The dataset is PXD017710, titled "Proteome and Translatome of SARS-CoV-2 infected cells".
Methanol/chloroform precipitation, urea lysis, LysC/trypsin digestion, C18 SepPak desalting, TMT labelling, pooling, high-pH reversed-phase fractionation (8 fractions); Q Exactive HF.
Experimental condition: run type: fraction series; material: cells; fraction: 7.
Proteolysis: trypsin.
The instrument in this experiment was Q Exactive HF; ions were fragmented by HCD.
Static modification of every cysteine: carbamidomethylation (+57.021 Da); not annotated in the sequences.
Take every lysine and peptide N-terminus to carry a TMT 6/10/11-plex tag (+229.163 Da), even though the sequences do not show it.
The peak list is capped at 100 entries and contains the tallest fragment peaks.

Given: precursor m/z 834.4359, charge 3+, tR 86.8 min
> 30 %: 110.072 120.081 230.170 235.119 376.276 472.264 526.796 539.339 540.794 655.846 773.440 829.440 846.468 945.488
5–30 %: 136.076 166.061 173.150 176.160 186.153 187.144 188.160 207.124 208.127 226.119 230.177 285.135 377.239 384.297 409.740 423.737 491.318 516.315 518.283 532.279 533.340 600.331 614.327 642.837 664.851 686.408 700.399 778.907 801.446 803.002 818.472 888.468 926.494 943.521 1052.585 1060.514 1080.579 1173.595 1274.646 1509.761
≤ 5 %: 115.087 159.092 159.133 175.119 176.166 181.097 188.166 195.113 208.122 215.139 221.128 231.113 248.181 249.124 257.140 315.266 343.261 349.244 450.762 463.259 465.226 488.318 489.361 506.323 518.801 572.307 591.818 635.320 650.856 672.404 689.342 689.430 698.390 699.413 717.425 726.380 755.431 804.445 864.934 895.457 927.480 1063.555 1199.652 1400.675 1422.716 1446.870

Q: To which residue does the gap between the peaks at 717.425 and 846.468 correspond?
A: Delta = 129.043; match: glutamate (E) (residue mass 129.043).

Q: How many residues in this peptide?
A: The peptide has 17 residues.

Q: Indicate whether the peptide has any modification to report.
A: Yes, the peptide carries deamidation on N13.

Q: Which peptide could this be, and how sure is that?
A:
* FRPSEPHFTLDGN(+0.98)SFYK (confidence 99%)

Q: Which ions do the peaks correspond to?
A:
110.072 → imm H
120.081 → imm F
136.076 → imm Y
187.144 → int. TL-CO
207.124 → int. PH-CO
215.139 → int. TL
221.128 → int. FT-CO
230.170 → whole tag
231.113 → int. FT-H2O
235.119 → int. PH
249.124 → int. FT
257.140 → int. HF-CO
285.135 → int. HF
349.244 → a1
376.276 → y1
377.239 → b1
423.737 → b5^2
463.259 → b6-H2O^2
472.264 → b6^2
516.315 → b2-NH3
532.279 → b7-NH3^2
533.340 → b2
539.339 → y2
540.794 → b7^2
614.327 → b8^2
655.846 → b9-H2O^2
664.851 → b9^2
686.408 → y3
689.430 → a4
699.413 → b4-H2O
700.399 → b4-NH3
717.425 → b4
755.431 → y4-H2O
773.440 → y4
778.907 → b11^2
818.472 → a5
829.440 → b5-NH3
846.468 → b5
864.934 → b13^2
888.468 → y5
926.494 → b6-NH3
927.480 → y6-H2O
943.521 → b6
945.488 → y6
1052.585 → a7
1060.514 → y7
1063.555 → b7-NH3
1080.579 → b7
1173.595 → y8
1274.646 → y9

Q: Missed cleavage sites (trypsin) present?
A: None were missed.

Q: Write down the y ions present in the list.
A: y1, y2, y3, y4, y5, y6, y7, y8 and y9.

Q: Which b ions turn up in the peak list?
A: b1, b2, b4, b5, b6, b7, b8, b9, b11 and b13.